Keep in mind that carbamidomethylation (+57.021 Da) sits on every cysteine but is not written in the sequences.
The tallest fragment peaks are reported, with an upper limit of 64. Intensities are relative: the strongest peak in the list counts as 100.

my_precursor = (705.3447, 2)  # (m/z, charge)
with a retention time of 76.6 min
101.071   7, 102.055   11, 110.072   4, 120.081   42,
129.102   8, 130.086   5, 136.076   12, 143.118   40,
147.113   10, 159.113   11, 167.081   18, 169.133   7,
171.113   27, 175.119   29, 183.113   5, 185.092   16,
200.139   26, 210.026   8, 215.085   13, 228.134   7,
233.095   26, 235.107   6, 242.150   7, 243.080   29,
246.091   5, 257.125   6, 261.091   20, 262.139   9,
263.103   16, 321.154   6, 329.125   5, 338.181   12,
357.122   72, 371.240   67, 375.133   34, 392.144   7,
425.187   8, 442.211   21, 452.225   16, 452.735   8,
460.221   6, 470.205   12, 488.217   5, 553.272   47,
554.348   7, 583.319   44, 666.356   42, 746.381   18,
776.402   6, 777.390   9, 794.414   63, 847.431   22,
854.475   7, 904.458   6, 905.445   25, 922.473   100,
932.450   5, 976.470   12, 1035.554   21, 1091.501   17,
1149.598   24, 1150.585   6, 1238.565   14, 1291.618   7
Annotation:
  175.119 y1 +R
  338.181 y2 +Y
  452.225 y3 +N
  553.272 y4 +T
  666.356 y5 +L
  794.414 y6 +Q
  922.473 y7 +Q
  1035.554 y8 +I
  1149.598 y9 +N
  261.091 b2 +EM
  375.133 b3 +N
  488.217 b4 +I
  321.154 y2-NH3
  776.402 y6-H2O
  777.390 y6-NH3
  904.458 y7-H2O
  905.445 y7-NH3
  452.735 y7-H2O^2
  243.080 b2-H2O
  357.122 b3-H2O
  470.205 b4-H2O
  102.055 a1
  233.095 a2
  460.221 a4
  200.139 int NI-CO
  228.134 int NI
  242.150 int IQ
  246.091 int MN
  257.125 int QQ
  101.071 Imm-Q
  136.076 Imm-Y
Candidate peptides:
* EMNIQQLTNYR	secure
Modified residues: none
Explained intensity: 58%
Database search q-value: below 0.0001
Organism: Homo sapiens
Precursor neutral mass: 1408.675 Da

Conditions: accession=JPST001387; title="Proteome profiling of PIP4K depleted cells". Sample from Homo sapiens. Recorded for this sample: strain: U2OS; material: cells. Proteolysis was carried out with trypsin. Measured on Q Exactive.